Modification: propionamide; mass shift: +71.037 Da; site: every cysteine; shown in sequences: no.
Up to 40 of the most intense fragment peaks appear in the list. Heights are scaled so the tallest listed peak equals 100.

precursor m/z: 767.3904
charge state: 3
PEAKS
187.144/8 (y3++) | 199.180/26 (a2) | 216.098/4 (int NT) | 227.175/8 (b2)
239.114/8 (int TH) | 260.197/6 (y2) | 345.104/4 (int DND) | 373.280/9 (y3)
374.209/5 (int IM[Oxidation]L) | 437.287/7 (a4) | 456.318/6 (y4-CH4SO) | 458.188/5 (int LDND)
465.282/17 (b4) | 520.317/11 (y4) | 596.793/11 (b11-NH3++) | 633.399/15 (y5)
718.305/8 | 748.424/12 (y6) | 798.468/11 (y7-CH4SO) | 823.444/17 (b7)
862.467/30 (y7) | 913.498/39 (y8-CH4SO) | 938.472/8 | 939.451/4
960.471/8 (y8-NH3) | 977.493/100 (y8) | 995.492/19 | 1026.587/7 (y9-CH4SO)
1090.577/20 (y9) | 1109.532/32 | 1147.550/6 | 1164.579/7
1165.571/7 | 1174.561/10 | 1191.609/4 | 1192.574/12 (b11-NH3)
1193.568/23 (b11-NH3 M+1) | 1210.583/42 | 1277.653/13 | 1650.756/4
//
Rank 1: IITHPNFNGNTLDNDIM[Oxidation]LIK at M+1
Conf.: fairly high
Mods: oxidation on M17
Elemental formula: C101H163N27O32S
Explained intensity: 72%
Bonds covered: 11 of 19

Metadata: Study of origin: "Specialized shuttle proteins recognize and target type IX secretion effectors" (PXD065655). This one is from Flavobacterium johnsoniae. Recorded for this sample: strain: CJ1827 (streptomycin-resistant derivative of ATCC 17061); material: cell lysate; medium: Casitone Yeast Extract (CYE); extract: anti-GFP co-immunoprecipitation after DSSO cross-linking. Digestion protease: trypsin. Analysis was carried out on Q Exactive Plus. Peaks come from MaxQuant's processed lists, in which most multiply charged fragments are given as 1+.